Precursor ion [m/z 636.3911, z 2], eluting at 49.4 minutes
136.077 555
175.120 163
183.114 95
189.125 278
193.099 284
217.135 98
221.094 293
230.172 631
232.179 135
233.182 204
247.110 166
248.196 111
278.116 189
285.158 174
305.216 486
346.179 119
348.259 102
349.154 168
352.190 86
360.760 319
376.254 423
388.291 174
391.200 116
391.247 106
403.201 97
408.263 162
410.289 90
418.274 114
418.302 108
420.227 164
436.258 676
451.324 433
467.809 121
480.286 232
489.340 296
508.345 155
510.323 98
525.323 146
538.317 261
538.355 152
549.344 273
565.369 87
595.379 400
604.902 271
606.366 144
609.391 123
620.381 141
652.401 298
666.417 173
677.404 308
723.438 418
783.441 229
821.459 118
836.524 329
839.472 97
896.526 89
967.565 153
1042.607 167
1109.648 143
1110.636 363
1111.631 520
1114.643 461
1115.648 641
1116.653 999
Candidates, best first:
* (+304.21)-AIMGSGK(+304.21) (0.50)
* (+304.21)-ALMGSGK(+304.21) (0.50)
These differ only by I and L, which have the same mass.
Peak labels (best match): 305.22 -> cleaved tag | 348.26 -> a1 | 376.25 -> b1 | 451.32 -> y1 | 489.34 -> b2 | 508.35 -> y2 | 595.38 -> y3 | 620.38 -> b3 | 652.40 -> y4 | 677.40 -> b4 | 783.44 -> y5 | 821.46 -> b6 | 896.53 -> y6

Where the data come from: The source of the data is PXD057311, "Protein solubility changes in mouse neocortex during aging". Species sampled: Mus musculus. Experimental condition: run type: fraction series; material: neocortex; fraction: basic pH fraction 20. The proteins underwent trypsin digestion. These are HCD spectra acquired on Orbitrap Exploris 480.